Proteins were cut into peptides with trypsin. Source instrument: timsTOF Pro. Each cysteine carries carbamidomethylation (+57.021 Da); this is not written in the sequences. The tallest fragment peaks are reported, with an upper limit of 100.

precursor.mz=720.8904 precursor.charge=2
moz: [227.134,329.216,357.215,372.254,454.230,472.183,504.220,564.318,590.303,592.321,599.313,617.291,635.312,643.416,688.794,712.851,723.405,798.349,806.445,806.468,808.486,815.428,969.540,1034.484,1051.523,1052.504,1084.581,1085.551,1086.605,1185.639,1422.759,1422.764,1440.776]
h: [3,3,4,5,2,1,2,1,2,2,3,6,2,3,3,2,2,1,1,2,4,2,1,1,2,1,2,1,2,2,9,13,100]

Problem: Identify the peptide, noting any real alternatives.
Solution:
1. EKVDYYASIKPK	99%

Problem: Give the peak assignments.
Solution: a3+ at 329.216 | b3+ at 357.215 | y3+ at 372.254 | b4-H2O+ at 454.230 | b10-H2O++ at 590.303 | y10++ at 592.321 | b10++ at 599.313 | b5-H2O+ at 617.291 | b5+ at 635.312 | y6+ at 643.416 | y7+ at 806.468 | y8+ at 969.540 | b9-H2O+ at 1051.523 | b9-NH3+ at 1052.504 | y9+ at 1084.581 | precursor+ at 1440.776

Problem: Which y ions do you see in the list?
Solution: y3, y6, y7, y8, y9 and y10.

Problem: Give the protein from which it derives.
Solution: peptidylprolyl isomerase (ppiA, Q8KRN3), residues 216 to 227; the same sequence is also encoded elsewhere (other genes: 1).

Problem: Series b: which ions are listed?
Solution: b3, b5 and b10.